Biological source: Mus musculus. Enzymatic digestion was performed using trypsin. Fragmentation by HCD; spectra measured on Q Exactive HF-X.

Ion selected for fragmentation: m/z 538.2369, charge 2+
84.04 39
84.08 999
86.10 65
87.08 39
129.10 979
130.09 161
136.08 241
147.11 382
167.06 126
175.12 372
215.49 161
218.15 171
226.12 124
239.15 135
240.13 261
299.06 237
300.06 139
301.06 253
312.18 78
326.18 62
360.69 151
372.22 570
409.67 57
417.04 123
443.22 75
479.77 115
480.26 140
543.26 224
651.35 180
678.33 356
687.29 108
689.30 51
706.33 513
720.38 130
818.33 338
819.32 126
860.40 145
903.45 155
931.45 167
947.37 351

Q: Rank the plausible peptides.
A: KEMDEHMR
Probability correct: 99%

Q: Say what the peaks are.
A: [(84.08, "immonium K-17"), (175.12, "y1"), (947.37, "y7"), (818.33, "y6"), (240.13, "b2-18"), (687.29, "y5"), (443.22, "y3"), (409.67, "y6^2+"), (84.04, "immonium E-18")]

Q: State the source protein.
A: Zinc finger protein 106 (Znf106, O88466), residues 18 to 25 (shared; other genes: 1).

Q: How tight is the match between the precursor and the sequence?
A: Referenced to the computed m/z of 538.2366, the error is +0.6 ppm.